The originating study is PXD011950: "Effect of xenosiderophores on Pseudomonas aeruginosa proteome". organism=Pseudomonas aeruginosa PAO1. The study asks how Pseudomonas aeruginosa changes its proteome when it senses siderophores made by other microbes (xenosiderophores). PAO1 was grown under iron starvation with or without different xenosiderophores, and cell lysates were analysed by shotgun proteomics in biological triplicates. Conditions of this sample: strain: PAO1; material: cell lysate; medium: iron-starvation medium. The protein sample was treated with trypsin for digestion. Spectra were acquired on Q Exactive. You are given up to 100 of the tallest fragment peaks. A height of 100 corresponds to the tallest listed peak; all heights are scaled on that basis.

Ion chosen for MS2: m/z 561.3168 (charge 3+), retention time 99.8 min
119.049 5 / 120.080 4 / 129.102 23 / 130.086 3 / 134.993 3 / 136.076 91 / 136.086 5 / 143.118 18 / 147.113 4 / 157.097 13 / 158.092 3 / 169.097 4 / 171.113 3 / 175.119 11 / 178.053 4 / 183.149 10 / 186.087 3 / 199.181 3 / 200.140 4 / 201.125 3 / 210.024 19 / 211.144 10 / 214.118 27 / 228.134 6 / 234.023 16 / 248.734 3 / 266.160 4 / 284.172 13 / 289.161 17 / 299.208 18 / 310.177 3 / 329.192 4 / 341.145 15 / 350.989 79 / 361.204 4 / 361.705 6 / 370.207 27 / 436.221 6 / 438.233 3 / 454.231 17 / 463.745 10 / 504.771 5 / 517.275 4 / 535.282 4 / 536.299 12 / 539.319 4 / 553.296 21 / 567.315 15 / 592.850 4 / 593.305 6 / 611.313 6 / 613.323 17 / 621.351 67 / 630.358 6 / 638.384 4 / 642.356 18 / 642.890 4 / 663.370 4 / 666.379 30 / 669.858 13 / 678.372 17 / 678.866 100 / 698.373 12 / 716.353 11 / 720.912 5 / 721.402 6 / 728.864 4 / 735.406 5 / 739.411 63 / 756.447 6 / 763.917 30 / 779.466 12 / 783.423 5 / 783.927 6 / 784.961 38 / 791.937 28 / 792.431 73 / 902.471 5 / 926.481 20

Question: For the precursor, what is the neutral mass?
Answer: Mass (neutral) 1680.929 Da, computed as (m/z − 1.00728) × 3.

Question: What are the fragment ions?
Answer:
175.119	y1
289.161	y2
517.275	y4
630.358	y5
536.299	y9(2+)
621.351	y11(2+)
678.372	y12(2+)
791.937	y15(2+)
157.097	b2
214.118	b3
158.092	y1-NH3
613.323	y5-NH3
669.858	y12-NH3(2+)
783.423	y15-NH3(2+)
129.102	a2
228.134	int. GGI
783.927	y15-NH3(2+) isotope

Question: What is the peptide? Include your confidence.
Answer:
- VGGINGIGRLDIVENR (0.99)

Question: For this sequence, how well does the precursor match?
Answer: +0.9 ppm, based on a calculated m/z of 561.3163.

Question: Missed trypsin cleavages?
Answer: 1 left uncut: after R9.